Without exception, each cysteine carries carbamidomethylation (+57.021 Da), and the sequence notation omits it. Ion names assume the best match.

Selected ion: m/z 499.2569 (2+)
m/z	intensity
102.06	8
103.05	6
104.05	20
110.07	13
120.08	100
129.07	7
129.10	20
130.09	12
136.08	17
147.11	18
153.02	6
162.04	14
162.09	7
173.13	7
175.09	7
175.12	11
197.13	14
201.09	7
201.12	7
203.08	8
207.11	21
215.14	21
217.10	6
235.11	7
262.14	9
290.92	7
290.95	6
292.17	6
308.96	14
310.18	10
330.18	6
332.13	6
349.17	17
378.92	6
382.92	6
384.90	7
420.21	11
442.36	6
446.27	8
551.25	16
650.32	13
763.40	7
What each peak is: 147.11 -> y1; 262.14 -> y2; 349.17 -> y3; 420.21 -> y4; 551.25 -> y5; 650.32 -> y6; 763.40 -> y7; 235.11 -> b2; 129.10 -> y1-H2O; 130.09 -> y1-NH3; 217.10 -> b2-H2O; 330.18 -> b3-H2O; 207.11 -> a2; 173.13 -> int. SI-CO; 175.09 -> int. MA-CO; 201.12 -> int. SI; 203.08 -> int. MA; 104.05 -> imm. M; 120.08 -> imm. F
Top candidate: FSIVMASDK [confident]
Formula: C44H72N10O14S
Precursor error: +4.2 ppm
Share of listed intensity explained: 60%
Observed mass: 996.499 Da

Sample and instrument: Organism: Rattus norvegicus. Proteolytic enzyme: trypsin.